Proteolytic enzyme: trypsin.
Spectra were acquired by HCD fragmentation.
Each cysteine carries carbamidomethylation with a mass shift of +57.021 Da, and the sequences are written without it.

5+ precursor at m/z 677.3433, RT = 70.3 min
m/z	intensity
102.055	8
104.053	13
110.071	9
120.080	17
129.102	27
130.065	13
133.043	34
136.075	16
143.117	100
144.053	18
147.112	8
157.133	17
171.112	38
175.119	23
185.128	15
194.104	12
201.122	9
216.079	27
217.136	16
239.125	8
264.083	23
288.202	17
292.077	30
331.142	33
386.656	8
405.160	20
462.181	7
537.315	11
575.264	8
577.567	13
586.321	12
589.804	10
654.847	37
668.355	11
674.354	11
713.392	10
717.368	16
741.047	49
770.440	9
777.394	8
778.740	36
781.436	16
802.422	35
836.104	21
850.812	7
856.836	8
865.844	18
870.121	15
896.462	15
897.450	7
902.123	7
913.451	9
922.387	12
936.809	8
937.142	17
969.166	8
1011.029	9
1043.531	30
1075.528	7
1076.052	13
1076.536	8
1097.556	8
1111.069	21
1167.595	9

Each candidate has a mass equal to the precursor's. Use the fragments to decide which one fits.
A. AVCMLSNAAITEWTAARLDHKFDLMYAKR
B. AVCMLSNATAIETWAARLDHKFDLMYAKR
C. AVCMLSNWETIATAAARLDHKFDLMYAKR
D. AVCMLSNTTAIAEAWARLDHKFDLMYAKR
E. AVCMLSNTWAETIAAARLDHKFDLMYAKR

It is D, AVCMLSNTTAIAEAWARLDHKFDLMYAKR. Matched fragment ions of the b and y series: 13 for A, 15 for B, 13 for C, 21 for D and 14 for E.

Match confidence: 0.99
Interpreted peaks:
- 102.055: Imm-E
- 104.053: Imm-M
- 110.071: Imm-H
- 120.080: Imm-F
- 133.043: Imm-C(cam)
- 136.075: Imm-Y
- 143.117: a2
- 157.133: int. AI-CO
- 171.112: b2
- 175.119: y1
- 185.128: int. AI
- 201.122: int. LS
- 264.083: int. CM-CO
- 292.077: int. CM
- 331.142: b3
- 405.160: int. CML
- 462.181: b4
- 537.315: y4
- 575.264: b5
- 586.321: y9²⁺
- 654.847: y10²⁺
- 668.355: y5
- 674.354: y16³⁺
- 717.368: y17³⁺
- 741.047: y18³⁺
- 778.740: y19³⁺
- 781.436: y6
- 802.422: y20³⁺
- 836.104: y21³⁺
- 896.462: y7
- 936.809: y24³⁺
- 937.142: y24³⁺ 13C
- 1011.029: y16²⁺
- 1043.531: y8
- 1111.069: y18²⁺